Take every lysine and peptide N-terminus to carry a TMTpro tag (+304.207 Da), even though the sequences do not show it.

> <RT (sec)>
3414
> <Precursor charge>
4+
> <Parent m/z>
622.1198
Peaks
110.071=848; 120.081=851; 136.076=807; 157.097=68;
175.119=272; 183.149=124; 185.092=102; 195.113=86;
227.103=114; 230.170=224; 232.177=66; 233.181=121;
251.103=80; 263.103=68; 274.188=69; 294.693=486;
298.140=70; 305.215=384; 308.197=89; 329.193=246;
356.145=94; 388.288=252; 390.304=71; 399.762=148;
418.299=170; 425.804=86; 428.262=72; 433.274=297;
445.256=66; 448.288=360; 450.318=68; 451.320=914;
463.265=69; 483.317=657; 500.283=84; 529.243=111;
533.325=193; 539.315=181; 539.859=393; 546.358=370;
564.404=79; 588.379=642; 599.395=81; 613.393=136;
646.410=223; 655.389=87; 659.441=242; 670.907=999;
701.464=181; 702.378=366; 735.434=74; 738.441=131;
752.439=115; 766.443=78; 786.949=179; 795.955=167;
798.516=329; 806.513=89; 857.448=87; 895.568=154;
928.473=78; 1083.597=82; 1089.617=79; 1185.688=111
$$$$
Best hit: LKDLFDYSPPLHK
Conf.: 99%
Chemical formula: C99[13C]21H188N20[15N]6O29; Cleavages seen: 12 of 12; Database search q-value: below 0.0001; Species: Homo sapiens; Order taken from the database: none
Fragment assignments: 110.071 imm. H; 120.081 imm. F; 136.076 imm. Y; 157.097 int. SP-CO; 185.092 int. SP; 195.113 int. PP; 251.103 int. YS; 263.103 int. FD; 294.693 y2++; 305.215 whole tag; 308.197 int. PPL; 390.304 a1+; 399.762 y4++; 418.299 b1+; 425.804 b2++; 445.256 int. PPLH; 448.288 y5++; 451.320 y1+; 483.317 b3++; 539.859 b4++; 588.379 y2+; 613.393 b5++; 670.907 b6++; 701.464 y3+; 752.439 b7++; 786.949 b8-H2O++; 795.955 b8++; 798.516 y4+; 895.568 y5+

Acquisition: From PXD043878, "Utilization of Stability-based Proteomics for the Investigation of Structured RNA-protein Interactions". The sample was sourced from Homo sapiens. Conditions of this sample: strain: LNCaP; material: nuclear lysate. Digestion: trypsin. Peptides were fragmented with HCD and the spectra were recorded on Orbitrap Exploris 480.